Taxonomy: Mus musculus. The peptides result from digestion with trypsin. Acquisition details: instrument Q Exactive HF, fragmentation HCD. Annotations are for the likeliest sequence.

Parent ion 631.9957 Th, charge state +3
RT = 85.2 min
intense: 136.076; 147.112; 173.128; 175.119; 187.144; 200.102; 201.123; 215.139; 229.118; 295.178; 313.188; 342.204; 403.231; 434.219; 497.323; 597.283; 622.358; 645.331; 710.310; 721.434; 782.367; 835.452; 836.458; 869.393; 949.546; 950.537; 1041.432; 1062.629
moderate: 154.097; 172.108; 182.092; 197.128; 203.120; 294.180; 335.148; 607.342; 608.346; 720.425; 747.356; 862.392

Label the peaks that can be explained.
- 175.12: y1 +R
- 335.15: y2 +C(cam)
- 434.22: y3 +V
- 597.28: y4 +Y
- 782.37: y6 +GQ
- 869.39: y7 +S
- 1041.43: y9 +GD
- 215.14: b2 +LT
- 197.13: b2-18
- 187.14: a2
- 342.20: internal-ILD
- 136.08: imm Y

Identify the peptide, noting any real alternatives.
LTILDLALGDSGQYVC(cam)R (0.99)

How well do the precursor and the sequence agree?
A theoretical m/z of 631.9961 puts the error at -0.7 ppm.